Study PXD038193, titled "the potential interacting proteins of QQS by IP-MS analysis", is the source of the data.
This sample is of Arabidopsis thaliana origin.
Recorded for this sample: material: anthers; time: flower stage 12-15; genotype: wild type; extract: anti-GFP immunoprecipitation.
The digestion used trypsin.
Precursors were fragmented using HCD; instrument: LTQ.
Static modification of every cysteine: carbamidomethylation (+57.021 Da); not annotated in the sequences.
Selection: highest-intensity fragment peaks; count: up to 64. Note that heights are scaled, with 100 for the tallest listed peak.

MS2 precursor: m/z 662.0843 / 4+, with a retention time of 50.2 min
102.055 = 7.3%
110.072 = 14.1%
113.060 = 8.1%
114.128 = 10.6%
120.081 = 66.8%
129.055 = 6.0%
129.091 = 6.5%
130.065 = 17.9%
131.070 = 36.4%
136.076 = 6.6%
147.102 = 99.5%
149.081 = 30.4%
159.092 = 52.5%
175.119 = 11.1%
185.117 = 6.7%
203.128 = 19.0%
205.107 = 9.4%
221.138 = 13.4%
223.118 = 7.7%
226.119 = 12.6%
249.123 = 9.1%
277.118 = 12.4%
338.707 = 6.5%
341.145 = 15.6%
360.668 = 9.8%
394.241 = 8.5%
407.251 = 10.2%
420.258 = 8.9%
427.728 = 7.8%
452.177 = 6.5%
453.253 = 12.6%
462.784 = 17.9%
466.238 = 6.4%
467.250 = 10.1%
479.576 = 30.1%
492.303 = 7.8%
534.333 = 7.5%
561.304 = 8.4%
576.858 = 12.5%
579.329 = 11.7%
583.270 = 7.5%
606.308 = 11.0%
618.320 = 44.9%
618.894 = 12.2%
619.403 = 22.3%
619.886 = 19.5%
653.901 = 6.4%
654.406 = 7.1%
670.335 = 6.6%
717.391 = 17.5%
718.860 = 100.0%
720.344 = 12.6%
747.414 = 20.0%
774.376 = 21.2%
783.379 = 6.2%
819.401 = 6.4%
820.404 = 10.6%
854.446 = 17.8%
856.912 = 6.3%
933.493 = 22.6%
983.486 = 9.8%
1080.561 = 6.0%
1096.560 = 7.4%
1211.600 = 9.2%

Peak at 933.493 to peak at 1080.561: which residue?
A residue mass of 147.068, that of phenylalanine (F), matches the observed gap of 147.068.

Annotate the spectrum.
imm(E) = 102.055 | imm(H) = 110.072 | imm(F) = 120.081 | imm(W) = 159.092 | y1 = 175.119 | PQ internal = 226.119 | FE-28 internal = 249.123 | FE internal = 277.118 | PQD internal = 341.145 | y8^2 = 427.728 | b9^2 = 467.250 | y13^3 = 479.576 | y5 = 561.304 | b6 = 579.329 | PQDLE internal = 583.270 | y11^2 = 606.308 | y6 = 618.320 | y12^2 = 670.335 | y7 = 717.391 | y13^2 = 718.860 | b8 = 747.414 | y14-18^2 = 774.376 | y14^2 = 783.379 | y8 = 854.446 | y15^2 = 856.912 | b9 = 933.493 | y9 = 983.486 | b10 = 1080.561 | y11 = 1211.600

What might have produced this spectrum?
#1 IGIAHSPAWFEPQDLEHVGGSIER [high]

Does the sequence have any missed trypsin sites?
None present.

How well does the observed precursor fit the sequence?
m/z calculated: 662.0831. Resulting error: +1.8 ppm.